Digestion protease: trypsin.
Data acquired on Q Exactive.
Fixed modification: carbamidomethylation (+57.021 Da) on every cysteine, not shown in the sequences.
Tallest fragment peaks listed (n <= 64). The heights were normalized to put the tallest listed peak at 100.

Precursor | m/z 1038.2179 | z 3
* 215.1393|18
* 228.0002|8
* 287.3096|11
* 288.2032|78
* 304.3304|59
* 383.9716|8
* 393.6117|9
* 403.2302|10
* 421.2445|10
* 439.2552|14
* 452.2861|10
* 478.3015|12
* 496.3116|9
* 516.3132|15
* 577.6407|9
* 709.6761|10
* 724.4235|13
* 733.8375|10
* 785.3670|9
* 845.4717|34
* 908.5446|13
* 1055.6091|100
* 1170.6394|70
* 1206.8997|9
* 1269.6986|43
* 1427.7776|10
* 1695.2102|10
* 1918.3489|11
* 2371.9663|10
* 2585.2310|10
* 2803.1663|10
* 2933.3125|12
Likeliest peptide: EIPVISVVAIM[Oxidation]GTTEESAVDPLTEVLN[Deamidated]IR [0.90]
Share of listed intensity explained: 64% | Bond coverage: 10 of 28 | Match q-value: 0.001 | Measured neutral mass: 3111.632 Da | Order not shown by the fragments: E1-V4, I5-A9, I10-T14, E15-A18, P21-L22, T23-V25, I28-R29
Peak assignments: 215.1393 -> a2; 288.2032 -> y2; 403.2302 -> y3; 421.2445 -> b4-H2O; 439.2552 -> b4; 496.3116 -> int PVISV; 516.3132 -> y4; 845.4717 -> y7; 908.5446 -> b9; 1055.6091 -> y9; 1170.6394 -> y10; 1269.6986 -> y11; 1427.7776 -> b14